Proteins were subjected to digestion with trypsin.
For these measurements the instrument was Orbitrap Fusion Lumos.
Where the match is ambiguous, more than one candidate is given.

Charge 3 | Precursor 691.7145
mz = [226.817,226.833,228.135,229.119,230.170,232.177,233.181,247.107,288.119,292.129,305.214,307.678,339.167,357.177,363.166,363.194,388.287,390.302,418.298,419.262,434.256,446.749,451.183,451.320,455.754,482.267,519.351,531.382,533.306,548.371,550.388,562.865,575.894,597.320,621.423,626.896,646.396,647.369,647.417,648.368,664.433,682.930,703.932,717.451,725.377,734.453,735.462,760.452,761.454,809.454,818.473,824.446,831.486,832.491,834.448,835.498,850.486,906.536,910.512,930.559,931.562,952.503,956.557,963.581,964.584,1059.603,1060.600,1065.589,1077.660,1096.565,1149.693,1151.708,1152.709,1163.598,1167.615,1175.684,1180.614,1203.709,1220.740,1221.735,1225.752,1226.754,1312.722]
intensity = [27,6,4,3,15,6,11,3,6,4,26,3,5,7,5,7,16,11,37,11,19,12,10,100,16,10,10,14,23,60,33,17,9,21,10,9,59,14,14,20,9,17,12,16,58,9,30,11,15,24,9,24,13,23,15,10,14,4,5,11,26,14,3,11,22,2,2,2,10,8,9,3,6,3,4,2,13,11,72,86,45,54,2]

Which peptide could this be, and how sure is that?
[+304.2071]-PMIYTADAAGNNVK[+304.2071]
ID confidence: near certain, 99%

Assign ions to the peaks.
288.119 [internal-TAD], 305.214 [whole tag], 451.183 [internal-YTAD], 451.320 [y1], 533.306 [b2], 550.388 [y2], 646.396 [b3], 647.417 [y3-NH3], 664.433 [y3], 761.454 [y4-NH3], 809.454 [b4], 818.473 [y5-NH3], 835.498 [y5], 906.536 [y6], 910.512 [b5], 1096.565 [b7], 1167.615 [b8]

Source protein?
Tol-Pal system protein TolB (tolB, Q6MRB2), residues 335 to 348.

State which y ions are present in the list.
y1, y2, y3, y5 and y6.

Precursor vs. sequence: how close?
We calculate m/z 691.7147, so the error is -0.2 ppm.